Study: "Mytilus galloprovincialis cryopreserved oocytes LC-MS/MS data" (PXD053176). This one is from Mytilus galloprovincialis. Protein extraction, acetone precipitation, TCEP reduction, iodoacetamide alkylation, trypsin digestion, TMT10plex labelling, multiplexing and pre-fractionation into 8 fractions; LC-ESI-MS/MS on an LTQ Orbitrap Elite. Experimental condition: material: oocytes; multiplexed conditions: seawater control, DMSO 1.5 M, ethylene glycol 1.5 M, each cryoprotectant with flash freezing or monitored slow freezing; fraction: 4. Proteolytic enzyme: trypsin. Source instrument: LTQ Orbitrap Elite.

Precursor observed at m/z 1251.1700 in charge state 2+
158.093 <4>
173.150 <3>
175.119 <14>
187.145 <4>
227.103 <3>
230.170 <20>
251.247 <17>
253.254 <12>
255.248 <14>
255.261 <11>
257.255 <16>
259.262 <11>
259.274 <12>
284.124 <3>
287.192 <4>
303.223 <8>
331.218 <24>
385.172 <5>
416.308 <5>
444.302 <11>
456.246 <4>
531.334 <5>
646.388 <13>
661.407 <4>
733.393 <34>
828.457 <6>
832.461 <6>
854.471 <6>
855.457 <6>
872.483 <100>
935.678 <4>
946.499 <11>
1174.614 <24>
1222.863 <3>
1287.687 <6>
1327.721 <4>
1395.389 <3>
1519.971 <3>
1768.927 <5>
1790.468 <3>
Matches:
1) [TMT6plex]-TISSDVNLDILNDPEGTVTLR 0.99
Elemental formula: C104[13C]4H182N27[15N]O39
Precursor mass error: +1.2 ppm
Explained intensity: 70%
Order taken from the database: S4-D5, L8-D9, L11-D13, P14-E15, G16-L20
Peak identities: 158.093 [y1-NH3] | 175.119 [y1] | 227.103 [int PE] | 230.170 [tag ion] | 284.124 [int PEG] | 303.223 [a1] | 331.218 [b1] | 385.172 [int PEGT] | 416.308 [a2] | 444.302 [b2] | 456.246 [int NLDI] | 531.334 [b3] | 646.388 [y6] | 733.393 [b5] | 832.461 [b6] | 854.471 [y8-H2O] | 855.457 [y8-NH3] | 872.483 [y8] | 946.499 [b7] | 1174.614 [b9] | 1287.687 [b10] | 1327.721 [y12]